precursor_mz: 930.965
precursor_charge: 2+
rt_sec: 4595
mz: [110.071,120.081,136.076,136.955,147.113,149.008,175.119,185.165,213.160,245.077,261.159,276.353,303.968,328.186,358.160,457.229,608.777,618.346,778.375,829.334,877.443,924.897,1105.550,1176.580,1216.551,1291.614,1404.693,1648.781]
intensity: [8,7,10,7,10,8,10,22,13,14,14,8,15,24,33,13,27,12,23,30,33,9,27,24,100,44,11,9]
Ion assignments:
147.113,y1
185.165,a2
213.160,b2
245.077,internal DE
328.186,b3
358.160,internal LDE
457.229,b4
618.346,y5
778.375,y6
877.443,y7
1105.550,y9
1176.580,y10
1291.614,y11
1404.693,y12
1648.781,y14
Sequence: VLDELDADIVC(cam)LQETK (prob. 0.99)
Modifications: carbamidomethylation on C11
Formula: C79H133N19O30S
Monoisotopic mass: 1859.9186 Da
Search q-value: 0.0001
Source protein: DNA-(apurinic or apyrimidinic site) endonuclease 2 (Apex2, Q68G58)
Protein positions: 34-49
Protein's organism: Mus musculus
Precursor neutral mass: 1859.915 Da
Residues the ladder does not order: V1-L2, D8-I9, L12-T15

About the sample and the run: organism=Mus musculus. Conditions of this sample: strain: mHippoE-2; material: hippocampal cell line lysate; extract: RNA pulldown, streptavidin-agarose, biotin elution. Proteolysis: trypsin. Instrument: Q Exactive HF.